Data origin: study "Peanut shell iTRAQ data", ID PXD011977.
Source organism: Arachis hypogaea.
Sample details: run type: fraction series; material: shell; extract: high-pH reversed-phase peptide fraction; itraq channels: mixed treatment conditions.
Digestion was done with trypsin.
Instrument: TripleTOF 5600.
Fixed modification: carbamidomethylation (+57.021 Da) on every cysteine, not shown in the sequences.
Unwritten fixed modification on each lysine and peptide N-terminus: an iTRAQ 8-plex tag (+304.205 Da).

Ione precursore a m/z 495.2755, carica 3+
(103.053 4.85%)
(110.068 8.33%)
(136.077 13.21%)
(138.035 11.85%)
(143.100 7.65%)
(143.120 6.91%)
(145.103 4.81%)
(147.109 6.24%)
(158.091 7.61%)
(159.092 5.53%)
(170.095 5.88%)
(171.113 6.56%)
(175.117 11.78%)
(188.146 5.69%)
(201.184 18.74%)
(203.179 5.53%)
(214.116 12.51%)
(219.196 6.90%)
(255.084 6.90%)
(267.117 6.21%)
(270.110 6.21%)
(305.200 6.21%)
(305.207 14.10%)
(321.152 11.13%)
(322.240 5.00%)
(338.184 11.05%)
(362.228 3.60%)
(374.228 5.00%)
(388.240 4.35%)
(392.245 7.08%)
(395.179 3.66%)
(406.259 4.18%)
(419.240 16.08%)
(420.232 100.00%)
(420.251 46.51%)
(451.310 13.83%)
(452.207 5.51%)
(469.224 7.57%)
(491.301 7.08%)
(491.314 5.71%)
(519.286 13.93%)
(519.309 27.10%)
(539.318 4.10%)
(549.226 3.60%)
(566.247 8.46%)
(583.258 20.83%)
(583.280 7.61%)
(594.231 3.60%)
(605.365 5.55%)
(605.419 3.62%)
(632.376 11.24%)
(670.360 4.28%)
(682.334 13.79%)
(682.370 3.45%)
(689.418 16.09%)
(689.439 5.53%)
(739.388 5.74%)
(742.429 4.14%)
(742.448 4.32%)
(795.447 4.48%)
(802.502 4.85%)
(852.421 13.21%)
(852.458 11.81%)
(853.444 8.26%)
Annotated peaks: 420.232: b1; 519.309: b2; 583.258: y4; 689.418: b4; 682.334: y5; 136.077: imm. Y; 852.421: y7; 214.116: internal-VN; 175.117: y1; 632.376: b3; 321.152: y2-NH3; 338.184: y2; 566.247: y4-NH3; 158.091: y1-NH3; 469.224: y3; 392.245: a1; 143.120: internal-IG-CO; 171.113: internal-IG; 491.314: a2; 452.207: y3-NH3; 802.502: b5; 795.447: y6
Leading candidate: DVIGLVNMYR [0.99]
Monoisotopic mass: 1482.8171 Da | Precursor mass error: -8.4 ppm | Explained intensity: 50% | Source protein: Alpha-galactosidase (Ahy_B10g101837, A0A444X0K5) | Residues: 260-269 | Observed mass: 1482.805 Da